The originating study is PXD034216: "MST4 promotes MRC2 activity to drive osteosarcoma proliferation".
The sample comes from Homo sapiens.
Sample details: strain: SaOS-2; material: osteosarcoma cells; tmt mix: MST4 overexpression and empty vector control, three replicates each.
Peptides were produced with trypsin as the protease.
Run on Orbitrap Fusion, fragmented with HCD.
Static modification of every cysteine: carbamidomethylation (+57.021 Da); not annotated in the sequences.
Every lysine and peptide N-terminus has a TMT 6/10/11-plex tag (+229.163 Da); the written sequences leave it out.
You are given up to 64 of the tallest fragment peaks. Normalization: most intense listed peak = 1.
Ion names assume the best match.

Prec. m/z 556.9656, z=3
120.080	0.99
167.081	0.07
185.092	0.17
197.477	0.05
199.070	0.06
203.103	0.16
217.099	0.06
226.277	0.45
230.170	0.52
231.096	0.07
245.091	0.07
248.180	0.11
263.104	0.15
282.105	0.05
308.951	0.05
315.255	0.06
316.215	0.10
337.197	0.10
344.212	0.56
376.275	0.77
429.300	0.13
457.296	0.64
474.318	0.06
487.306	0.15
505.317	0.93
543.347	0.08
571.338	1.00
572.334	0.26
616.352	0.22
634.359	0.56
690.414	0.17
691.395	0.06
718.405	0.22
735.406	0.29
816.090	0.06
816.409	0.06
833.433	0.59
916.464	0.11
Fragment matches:
* 120.08 = immonium F
* 185.09 = internal-TT-18
* 203.10 = internal-TT
* 230.17 = tag ion
* 231.10 = internal-TE
* 263.10 = internal-FD
* 316.22 = a1
* 344.21 = b1
* 376.28 = y1
* 429.30 = a2
* 457.30 = b2
* 487.31 = y2-18
* 505.32 = y2
* 543.35 = a3
* 571.34 = b3
* 616.35 = y3-18
* 634.36 = y3
* 690.41 = a4
* 718.41 = b4
* 735.41 = y4
* 816.41 = b5-17
* 833.43 = b5
* 916.46 = b6-18
What it could be:
1. NLNFDTTEEK (almost certain, 99%)
Modified residues: only the fixed ones
Elemental formula: C67[13C]8H119N15[15N]2O25
Calculated mass: 1667.8772 Da
Intensity explained: 85%